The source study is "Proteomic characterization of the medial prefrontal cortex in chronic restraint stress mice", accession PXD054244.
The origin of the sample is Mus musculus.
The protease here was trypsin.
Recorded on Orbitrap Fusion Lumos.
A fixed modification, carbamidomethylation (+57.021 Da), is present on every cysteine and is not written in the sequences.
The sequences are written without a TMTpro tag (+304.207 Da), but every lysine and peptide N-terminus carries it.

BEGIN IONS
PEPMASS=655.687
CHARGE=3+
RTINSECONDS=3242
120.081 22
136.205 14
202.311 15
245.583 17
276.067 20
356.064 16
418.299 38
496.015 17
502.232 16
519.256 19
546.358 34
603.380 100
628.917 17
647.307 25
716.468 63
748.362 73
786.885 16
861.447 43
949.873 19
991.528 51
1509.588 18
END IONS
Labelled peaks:
y4	519.26
y5	647.31
y6	748.36
y7	861.45
b1	418.30
b2	546.36
b3	603.38
b4	716.47
b6	991.53
y4-NH3	502.23
CD internal	276.07
Interpretation: LQGLCDLLTQTENR
ID confidence: 99%
Mods: only the fixed ones
Molecular formula: C76[13C]7H142N22[15N]2O28S
Monoisotopic mass: 1964.0322 Da
From protein: Dystonin (Dst, Q91ZU6)
Position in protein: 3575-3588
Protein's organism: Mus musculus